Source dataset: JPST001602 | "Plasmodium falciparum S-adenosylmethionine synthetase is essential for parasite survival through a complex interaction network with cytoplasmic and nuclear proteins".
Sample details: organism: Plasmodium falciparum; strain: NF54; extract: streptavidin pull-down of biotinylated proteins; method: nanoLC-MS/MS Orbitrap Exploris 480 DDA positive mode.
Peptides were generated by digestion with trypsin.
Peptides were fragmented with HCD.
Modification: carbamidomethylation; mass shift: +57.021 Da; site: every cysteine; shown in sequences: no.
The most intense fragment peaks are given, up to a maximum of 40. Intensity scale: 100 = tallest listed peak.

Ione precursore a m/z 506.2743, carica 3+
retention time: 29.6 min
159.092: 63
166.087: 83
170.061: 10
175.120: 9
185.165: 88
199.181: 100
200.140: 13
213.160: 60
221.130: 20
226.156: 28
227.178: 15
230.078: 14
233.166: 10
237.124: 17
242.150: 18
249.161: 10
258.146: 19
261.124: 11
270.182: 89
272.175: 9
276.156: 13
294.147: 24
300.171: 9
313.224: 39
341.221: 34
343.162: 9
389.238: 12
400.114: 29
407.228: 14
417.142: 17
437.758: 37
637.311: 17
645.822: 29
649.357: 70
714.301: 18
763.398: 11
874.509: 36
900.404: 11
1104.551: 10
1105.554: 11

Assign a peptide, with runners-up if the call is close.
- LIWDDPKPYIEK [99%]

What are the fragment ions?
{"immonium W": 159.092, "a2": 199.181, "b2": 227.178, "y2-H2O": 258.146, "y2": 276.156, "y3": 389.238, "int(WDD)": 417.142, "y7++": 437.758, "y10-NH3++": 637.311, "y10++": 645.822, "y5": 649.357, "y7": 874.509, "y9": 1104.551, "y9 isotope": 1105.554}

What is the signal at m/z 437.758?
The ion y7++ accounts for m/z 437.758: the last 7 residues (PKPYIEK), charge 2+.

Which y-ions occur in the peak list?
y2, y3, y5, y7, y9 and y10.

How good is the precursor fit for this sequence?
Theory gives m/z 506.2731; the error is then +2.5 ppm.

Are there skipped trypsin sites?
No, none.